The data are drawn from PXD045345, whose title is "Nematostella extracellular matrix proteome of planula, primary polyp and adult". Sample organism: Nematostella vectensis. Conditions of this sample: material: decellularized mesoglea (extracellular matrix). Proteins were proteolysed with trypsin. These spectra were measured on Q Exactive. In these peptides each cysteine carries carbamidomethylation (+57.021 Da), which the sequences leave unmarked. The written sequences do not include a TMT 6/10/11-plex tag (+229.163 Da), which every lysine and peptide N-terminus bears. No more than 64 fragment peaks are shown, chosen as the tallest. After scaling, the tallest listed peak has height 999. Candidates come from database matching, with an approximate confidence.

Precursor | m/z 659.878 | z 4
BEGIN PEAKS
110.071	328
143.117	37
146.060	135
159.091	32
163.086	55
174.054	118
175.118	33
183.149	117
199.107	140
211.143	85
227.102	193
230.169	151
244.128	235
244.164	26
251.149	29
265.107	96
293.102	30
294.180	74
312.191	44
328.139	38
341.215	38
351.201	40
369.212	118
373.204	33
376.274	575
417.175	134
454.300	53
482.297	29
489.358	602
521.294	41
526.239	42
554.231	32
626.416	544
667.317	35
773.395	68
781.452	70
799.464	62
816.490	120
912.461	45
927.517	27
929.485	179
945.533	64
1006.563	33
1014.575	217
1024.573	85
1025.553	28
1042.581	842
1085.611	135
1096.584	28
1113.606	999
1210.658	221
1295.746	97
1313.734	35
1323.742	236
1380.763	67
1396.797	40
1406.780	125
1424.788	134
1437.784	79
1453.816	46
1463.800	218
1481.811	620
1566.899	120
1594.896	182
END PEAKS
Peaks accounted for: 376.274 -> y1 +K, 489.358 -> y2 +L, 626.416 -> y3 +H, 816.490 -> y4 +W[Trp->Kynurenin], 945.533 -> y5 +E, 1313.734 -> y9, 773.395 -> b4, 929.485 -> b6 +VG, 1113.606 -> b8 +IA, 1210.658 -> b9 +P, 1323.742 -> b10 +L, 1424.788 -> b11 +T, 1481.811 -> b12 +G, 1594.896 -> b13 +I, 799.464 -> y4-NH3, 927.517 -> y5-H2O, 912.461 -> b6-NH3, 1096.584 -> b8-NH3, 1406.780 -> b11-H2O, 1463.800 -> b12-H2O, 1085.611 -> a8, 1295.746 -> a10, 1396.797 -> a11, 1453.816 -> a12, 1566.899 -> a13, 183.149 -> int(PL-CO), 199.107 -> int(PE-CO), 211.143 -> int(PL), 227.102 -> int(PE), 251.149 -> int(HL), 294.180 -> int(PLT-H2O), 312.191 -> int(PLT), 328.139 -> int(W[Trp->Kynurenin]H), 341.215 -> int(VGIA), 369.212 -> int(PLTG), 417.175 -> int(PEW[Trp->Kynurenin]), 482.297 -> int(PLTGI), 554.231 -> int(PEW[Trp->Kynurenin]H), 667.317 -> int(PEW[Trp->Kynurenin]HL), 110.071 -> immonium H, 159.091 -> immonium W, 230.169 -> cleaved tag
Proposed sequence: EREEVGIAPLTGIPEW[Trp->Kynurenin]HLK
Chance of being right: 90%
Mods: oxidation to kynurenine on W16
Calculated mass: 2635.4739 Da
Matched intensity: 75%
Protein: NADH dehydrogenase [ubiquinone] iron-sulfur protein 4, mitochondrial (NEMVEDRAFT_v1g236104, A7SYP5)
Residues: 48-66
Observed mass: 2635.483 Da
Order taken from the database: E1-E4, V5-G6, I7-A8